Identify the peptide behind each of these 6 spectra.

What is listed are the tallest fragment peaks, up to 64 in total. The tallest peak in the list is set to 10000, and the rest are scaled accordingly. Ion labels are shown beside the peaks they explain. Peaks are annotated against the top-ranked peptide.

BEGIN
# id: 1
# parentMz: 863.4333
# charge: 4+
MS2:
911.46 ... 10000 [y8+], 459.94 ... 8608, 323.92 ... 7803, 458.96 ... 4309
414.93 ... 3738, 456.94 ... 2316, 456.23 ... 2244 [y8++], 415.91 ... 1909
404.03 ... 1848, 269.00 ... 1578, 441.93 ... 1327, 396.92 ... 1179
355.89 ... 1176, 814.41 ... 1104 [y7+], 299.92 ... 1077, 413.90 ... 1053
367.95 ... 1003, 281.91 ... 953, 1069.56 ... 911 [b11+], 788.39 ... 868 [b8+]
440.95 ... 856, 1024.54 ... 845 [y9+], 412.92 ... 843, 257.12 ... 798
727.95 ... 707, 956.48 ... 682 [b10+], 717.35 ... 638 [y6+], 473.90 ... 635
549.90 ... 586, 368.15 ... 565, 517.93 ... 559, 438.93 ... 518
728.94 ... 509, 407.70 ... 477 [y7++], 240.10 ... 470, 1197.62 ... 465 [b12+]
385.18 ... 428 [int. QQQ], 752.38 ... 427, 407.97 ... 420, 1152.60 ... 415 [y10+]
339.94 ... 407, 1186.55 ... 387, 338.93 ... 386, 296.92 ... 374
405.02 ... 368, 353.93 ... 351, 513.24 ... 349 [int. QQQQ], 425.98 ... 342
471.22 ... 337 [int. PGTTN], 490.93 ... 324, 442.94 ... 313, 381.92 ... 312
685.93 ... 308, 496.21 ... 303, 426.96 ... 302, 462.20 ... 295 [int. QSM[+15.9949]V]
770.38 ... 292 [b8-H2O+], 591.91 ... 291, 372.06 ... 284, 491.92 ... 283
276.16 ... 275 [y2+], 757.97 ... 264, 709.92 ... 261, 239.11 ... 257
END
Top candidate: LGFPGTTNPAIQSM[+15.9949]VQQQQQQQLPPPQSETR (strong)
Calculated monoisotopic mass: 3449.6998 Da
Bond coverage: 10 of 30

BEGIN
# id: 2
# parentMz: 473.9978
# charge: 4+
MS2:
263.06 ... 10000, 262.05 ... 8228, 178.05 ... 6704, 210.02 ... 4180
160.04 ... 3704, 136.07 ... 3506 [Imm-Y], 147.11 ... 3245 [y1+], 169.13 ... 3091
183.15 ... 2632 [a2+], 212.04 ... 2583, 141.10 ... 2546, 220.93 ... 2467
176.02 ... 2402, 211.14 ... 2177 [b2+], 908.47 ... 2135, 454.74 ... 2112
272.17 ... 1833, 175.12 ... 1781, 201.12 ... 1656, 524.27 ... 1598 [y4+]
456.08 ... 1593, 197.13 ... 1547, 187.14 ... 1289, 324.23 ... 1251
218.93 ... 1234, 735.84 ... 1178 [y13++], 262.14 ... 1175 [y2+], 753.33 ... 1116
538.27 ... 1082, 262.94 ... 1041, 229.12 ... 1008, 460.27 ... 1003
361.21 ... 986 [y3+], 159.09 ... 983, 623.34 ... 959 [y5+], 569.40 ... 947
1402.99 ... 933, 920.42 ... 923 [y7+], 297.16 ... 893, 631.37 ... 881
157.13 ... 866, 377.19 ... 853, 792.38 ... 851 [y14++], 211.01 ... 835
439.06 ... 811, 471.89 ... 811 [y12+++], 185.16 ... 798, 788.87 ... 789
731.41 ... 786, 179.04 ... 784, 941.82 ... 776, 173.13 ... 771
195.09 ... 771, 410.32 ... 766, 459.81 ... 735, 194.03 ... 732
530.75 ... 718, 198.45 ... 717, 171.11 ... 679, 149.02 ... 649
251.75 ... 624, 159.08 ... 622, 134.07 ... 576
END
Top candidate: IPVLGHADGIC[+57.0215]HVYVDK (very strong)
Calculated monoisotopic mass: 1891.9615 Da
Bond coverage: 10 of 16

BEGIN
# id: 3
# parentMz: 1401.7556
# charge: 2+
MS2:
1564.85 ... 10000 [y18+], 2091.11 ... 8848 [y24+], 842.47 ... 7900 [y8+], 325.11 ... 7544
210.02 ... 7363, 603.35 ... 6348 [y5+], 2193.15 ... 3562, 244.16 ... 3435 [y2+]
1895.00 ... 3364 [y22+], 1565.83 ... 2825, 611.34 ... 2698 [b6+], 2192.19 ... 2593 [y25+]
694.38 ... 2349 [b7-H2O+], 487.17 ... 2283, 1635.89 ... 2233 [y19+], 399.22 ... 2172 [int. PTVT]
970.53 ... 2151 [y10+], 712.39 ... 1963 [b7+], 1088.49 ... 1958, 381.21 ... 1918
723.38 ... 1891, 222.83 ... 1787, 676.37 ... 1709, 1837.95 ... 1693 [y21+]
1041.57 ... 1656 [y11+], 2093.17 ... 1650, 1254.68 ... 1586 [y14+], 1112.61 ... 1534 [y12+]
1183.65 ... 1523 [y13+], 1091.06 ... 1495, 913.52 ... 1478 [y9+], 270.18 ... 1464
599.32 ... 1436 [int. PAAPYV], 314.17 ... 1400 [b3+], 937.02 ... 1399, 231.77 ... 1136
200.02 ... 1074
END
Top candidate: LAEPTVTPVGTTAPAAAAAAAGAPAAPYVPK (very strong)
Calculated monoisotopic mass: 2801.4963 Da
Bond coverage: 16 of 30

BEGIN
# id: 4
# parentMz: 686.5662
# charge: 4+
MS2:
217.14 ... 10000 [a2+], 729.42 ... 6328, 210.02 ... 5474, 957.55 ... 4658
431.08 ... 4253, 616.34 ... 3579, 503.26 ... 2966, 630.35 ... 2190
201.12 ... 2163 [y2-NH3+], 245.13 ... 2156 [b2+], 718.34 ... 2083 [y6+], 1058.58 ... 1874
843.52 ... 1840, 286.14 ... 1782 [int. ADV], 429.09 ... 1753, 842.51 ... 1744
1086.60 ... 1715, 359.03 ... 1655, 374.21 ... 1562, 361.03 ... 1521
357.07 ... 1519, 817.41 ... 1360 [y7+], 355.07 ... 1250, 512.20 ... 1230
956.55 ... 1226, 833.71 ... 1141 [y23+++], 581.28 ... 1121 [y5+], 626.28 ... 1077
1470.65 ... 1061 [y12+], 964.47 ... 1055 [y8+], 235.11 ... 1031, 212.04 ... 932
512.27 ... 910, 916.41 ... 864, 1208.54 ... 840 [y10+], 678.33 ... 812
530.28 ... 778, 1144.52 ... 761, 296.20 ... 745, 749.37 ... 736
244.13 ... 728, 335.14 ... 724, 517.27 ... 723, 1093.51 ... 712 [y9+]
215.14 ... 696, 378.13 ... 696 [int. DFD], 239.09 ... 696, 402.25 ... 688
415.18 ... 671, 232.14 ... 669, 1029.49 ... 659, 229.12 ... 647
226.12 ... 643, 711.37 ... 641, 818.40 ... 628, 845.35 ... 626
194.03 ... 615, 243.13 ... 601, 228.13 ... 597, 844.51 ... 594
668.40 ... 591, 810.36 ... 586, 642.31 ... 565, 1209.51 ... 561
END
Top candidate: MIADVDKDGSGAIDFDEFVHMMTAK (strong)
Calculated monoisotopic mass: 2742.2339 Da
Bond coverage: 8 of 24

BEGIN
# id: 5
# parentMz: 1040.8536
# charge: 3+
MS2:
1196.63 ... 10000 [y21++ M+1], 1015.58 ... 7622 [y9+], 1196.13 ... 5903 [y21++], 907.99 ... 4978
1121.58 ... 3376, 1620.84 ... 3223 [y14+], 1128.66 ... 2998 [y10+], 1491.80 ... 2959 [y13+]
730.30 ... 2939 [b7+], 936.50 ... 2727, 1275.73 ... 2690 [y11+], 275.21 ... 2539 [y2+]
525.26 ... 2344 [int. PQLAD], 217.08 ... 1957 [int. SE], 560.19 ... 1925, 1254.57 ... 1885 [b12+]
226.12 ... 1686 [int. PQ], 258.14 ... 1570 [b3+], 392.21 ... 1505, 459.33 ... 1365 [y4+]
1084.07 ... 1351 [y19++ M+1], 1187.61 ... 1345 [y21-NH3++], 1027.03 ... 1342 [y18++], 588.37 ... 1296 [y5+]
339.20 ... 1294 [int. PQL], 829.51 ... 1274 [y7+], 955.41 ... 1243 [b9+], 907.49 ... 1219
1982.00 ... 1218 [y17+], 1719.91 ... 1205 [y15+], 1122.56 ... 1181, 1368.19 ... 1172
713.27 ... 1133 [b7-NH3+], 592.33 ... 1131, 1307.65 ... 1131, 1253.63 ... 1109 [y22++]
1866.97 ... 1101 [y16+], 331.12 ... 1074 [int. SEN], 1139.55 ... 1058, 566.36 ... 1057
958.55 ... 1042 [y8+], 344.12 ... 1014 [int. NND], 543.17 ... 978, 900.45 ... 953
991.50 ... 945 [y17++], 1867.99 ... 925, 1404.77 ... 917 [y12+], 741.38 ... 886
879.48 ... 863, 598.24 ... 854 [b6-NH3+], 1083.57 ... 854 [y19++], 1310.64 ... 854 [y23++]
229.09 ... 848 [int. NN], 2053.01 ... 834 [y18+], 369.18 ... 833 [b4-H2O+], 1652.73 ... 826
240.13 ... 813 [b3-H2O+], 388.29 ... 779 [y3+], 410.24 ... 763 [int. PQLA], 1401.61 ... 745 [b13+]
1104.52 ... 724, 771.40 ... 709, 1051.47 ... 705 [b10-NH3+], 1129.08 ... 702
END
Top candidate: VASENNDPQLADFVESEFLGEQIEAIKK (very strong)
Calculated monoisotopic mass: 3119.5299 Da
Bond coverage: 21 of 27

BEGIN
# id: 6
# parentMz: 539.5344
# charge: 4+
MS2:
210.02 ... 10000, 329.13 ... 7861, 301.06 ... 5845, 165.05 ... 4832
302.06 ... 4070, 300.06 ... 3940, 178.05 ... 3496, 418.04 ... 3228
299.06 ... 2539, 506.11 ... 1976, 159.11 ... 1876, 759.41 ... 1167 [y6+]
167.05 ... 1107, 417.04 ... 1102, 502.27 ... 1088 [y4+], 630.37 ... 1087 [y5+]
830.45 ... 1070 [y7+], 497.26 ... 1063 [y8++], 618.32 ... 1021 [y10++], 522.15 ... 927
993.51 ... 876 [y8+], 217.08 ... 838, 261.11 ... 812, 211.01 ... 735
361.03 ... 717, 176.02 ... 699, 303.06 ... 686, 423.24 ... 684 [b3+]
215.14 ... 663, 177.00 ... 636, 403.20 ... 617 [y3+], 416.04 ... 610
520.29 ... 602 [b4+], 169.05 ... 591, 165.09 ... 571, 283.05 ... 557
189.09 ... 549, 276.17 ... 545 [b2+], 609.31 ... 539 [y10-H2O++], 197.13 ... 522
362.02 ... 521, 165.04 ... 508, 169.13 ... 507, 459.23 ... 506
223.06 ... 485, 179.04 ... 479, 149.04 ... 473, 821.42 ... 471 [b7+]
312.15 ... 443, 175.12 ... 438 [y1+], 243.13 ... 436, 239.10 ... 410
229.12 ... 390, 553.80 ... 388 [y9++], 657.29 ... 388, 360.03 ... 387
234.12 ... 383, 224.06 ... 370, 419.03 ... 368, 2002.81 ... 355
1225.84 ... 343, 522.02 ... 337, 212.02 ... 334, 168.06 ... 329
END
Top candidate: FKFPVDSVELYAEKVNNR (strong)
Calculated monoisotopic mass: 2154.1110 Da
Bond coverage: 13 of 17

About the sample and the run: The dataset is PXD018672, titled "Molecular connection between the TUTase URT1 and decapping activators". The specimen is from Arabidopsis thaliana. Protease for the digest: trypsin.